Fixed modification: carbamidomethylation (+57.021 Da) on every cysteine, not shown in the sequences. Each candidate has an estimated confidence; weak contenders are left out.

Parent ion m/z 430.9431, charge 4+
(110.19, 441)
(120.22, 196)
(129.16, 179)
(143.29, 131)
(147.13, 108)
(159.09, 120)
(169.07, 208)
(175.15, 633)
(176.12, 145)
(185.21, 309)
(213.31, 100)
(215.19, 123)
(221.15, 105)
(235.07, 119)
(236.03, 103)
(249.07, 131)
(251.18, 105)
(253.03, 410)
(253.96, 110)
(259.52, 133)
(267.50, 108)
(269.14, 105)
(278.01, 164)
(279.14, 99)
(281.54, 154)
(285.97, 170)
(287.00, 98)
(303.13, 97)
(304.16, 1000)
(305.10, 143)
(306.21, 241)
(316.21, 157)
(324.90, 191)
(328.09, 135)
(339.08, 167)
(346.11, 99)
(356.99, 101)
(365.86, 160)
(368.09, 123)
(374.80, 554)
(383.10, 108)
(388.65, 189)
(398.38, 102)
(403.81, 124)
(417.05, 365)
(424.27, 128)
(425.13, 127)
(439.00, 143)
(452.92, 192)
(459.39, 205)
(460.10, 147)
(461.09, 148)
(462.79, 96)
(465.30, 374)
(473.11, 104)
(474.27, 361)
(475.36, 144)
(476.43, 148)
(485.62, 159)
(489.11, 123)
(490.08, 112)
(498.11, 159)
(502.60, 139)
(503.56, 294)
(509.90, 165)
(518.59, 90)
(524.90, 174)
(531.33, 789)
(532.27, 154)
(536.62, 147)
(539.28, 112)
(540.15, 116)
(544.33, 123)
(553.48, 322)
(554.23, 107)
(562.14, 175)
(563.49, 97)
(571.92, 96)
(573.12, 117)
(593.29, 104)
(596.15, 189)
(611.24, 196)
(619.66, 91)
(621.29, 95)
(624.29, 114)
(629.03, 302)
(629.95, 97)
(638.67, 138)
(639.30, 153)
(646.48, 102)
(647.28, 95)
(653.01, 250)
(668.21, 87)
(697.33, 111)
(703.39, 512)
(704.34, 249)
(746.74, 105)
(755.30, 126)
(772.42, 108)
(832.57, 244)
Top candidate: IVDHDGDHEGDGGIER (99%)
Modified residues: none; Chemical formula: C69H105N23O29; Precursor mass error: -0.9 ppm; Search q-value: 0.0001; Residues the ladder does not order: I1-D3, D5-H8, G10-D11
Peak assignments: immonium H = 110.19, y1 = 175.15, a2 = 185.21, y2 = 304.16, y8(2+) = 417.05, b4 = 465.30, y4 = 474.27, y4 isotope = 475.36, b9(2+) = 509.90, y5 = 531.33, y5 isotope = 532.27, b12(2+) = 624.29, y12(2+) = 629.03, b13(2+) = 653.01, y13(2+) = 697.33, y7 = 703.39, y7 isotope = 704.34

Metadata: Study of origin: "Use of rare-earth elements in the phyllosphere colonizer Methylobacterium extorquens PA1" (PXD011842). The sample comes from Methylorubrum extorquens PA1. The study examines how rare-earth elements such as La3+ regulate methanol dehydrogenases and other proteins in the phyllosphere bacterium Methylobacterium extorquens PA1. Proteomes of bacteria recovered from Arabidopsis thaliana leaves (in planta) were compared with those of bacteria grown on plates, and La3+-regulated proteins were identified in defined media. The sample: strain: PA1; material: bacterial cells. Proteins were digested with trypsin. Fragmentation was carried out by HCD, with Orbitrap Fusion as the instrument. MS2 resolution: low (0.5 m/z tolerance).